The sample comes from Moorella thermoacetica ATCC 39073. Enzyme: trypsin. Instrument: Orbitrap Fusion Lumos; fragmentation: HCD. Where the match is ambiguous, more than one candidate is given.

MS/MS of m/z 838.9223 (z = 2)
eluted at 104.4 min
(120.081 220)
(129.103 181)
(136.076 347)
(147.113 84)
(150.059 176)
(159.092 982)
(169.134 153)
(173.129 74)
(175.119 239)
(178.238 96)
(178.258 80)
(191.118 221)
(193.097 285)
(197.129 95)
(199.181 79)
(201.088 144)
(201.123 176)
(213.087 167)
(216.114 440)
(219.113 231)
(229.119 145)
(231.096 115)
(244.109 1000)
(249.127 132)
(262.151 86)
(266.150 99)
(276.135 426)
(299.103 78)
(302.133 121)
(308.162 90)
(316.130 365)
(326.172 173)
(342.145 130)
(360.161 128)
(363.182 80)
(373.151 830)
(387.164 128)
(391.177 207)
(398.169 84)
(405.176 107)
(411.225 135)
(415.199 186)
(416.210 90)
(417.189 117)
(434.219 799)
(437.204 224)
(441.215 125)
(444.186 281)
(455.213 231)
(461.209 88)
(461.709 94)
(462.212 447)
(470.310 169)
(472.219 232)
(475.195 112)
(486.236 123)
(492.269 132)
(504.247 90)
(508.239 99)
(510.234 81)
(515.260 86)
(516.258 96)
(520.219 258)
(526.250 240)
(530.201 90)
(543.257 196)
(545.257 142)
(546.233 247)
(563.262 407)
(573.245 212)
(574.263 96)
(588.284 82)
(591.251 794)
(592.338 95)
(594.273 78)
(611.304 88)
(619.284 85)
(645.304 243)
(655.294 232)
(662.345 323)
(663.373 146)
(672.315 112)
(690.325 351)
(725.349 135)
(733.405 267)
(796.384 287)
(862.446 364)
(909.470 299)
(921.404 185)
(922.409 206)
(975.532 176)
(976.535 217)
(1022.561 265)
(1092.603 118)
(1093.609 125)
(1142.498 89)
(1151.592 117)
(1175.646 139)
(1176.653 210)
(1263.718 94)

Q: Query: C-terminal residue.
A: K, that is, lysine.

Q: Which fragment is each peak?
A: 136.076 (immonium Y), 909.470 (y8), 796.384 (y7), 1022.561 (y9), 526.250 (b5), 655.294 (b6), 455.213 (b4), 437.204 (b4-H2O), 129.103 (y1-H2O), 326.172 (b3), 725.349 (y6), 411.225 (y3), 1151.592 (y10), 508.239 (b5-H2O), 197.129 (a2), 308.162 (b3-H2O), 611.304 (y5), 147.113 (y1), 594.273 (y5-NH3)

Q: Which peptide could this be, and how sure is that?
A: (-17.03)-QLTEAEILANAETYK, 99%
Likely interfering peptide: GYPDGGLHTDQPVSLLEAAVMVSR (3+), giving 175.119 (y1), 262.151 (y2), 733.405 (y7), 862.446 (y8), 975.532 (y9), 1175.646 (y11)